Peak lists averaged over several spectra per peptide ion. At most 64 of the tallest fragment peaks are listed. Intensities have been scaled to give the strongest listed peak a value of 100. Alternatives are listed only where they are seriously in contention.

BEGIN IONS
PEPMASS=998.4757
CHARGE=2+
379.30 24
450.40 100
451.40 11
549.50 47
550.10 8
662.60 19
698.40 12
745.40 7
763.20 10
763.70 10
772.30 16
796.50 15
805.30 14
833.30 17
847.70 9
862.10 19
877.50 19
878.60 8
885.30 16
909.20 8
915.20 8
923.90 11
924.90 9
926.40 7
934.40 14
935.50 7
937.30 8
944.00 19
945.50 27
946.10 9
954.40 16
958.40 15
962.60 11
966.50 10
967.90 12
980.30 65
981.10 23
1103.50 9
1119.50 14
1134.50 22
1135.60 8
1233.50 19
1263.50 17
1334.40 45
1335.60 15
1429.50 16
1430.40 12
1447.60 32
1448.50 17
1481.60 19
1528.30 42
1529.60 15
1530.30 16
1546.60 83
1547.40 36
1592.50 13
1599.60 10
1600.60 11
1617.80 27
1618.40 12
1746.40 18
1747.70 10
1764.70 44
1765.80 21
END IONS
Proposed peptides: {"DSAIQM[Oxidation]AEQENTLVAFGR": "confident, 99%"}
PTMs: oxidation on M6
Formula: C83H134N24O31S
Share of listed intensity explained: 60%
Protein match: Putative NADPH dehydrogenase C5H10.10 (SPAC5H10.10, Q09671)
Species: Schizosaccharomyces pombe
Stretches of unproven order: D1-I4, M6-A7, Q9-E10, G17-R18
Fragment ions: 379.30 y3, 450.40 y4, 549.50 y5, 662.60 y6, 763.20 y7, 877.50 y8, 1134.50 y10, 1263.50 y11, 1481.60 y13, 805.30 y14^2+, 1119.50 b10, 1233.50 b11, 1447.60 b13, 1546.60 b14, 1617.80 b15, 1764.70 b16, 745.40 y7-H2O, 1429.50 b13-H2O, 1529.60 b14-NH3, 1599.60 b15-H2O, 1600.60 b15-NH3, 1747.70 b16-NH3, 862.10 y15^2+ or b8, 1334.40 b12 or y12, 451.40 y4 isotope, 878.60 y8 isotope, 1135.60 y10 isotope, 1430.40 b13-H2O isotope, 1448.50 b13 isotope, 1547.40 b14 isotope, 1765.80 b16 isotope

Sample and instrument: Species of origin: Schizosaccharomyces pombe. Fragmentation mode: CID. Fragments were measured at unit resolution, so match them within 0.5 m/z.